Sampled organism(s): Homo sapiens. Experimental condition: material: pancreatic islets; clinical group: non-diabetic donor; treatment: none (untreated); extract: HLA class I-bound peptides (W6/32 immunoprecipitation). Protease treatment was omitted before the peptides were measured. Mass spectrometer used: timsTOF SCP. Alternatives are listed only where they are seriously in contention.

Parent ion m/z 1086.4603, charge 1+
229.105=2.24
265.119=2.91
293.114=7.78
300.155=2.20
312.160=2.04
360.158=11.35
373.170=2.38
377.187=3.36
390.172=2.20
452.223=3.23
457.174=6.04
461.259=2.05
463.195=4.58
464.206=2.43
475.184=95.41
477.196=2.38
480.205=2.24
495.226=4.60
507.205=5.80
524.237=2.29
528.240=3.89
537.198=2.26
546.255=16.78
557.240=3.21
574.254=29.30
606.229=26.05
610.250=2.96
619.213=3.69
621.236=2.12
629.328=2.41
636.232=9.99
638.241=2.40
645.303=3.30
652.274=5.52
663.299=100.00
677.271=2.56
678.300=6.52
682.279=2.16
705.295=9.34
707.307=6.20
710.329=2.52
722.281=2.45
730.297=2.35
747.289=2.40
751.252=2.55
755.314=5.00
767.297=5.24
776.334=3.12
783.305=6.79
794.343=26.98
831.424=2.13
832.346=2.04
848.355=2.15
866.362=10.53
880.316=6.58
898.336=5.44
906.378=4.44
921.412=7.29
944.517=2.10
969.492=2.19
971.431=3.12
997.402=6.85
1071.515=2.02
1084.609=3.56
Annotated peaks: 265.119 [a2]; 293.114 [b2]; 360.158 [internal PDF]; 475.184 [internal PDFD]; 477.196 [internal DFDV]; 574.254 [internal PDFDV]; 636.232 [b5]; 663.299 [y6]; 755.314 [a6]; 776.334 [y7-H2O]; 783.305 [b6]; 794.343 [y7]; 880.316 [b7-H2O]; 898.336 [b7]; 997.402 [b8]
Top candidate: YEMPDFDVA (confidence 99%)
Mods: none | Calculated monoisotopic mass: 1085.4376 Da | Intensity explained: 61% | Bond coverage: 6 of 8 | Order taken from the database: Y1-E2, P4-D5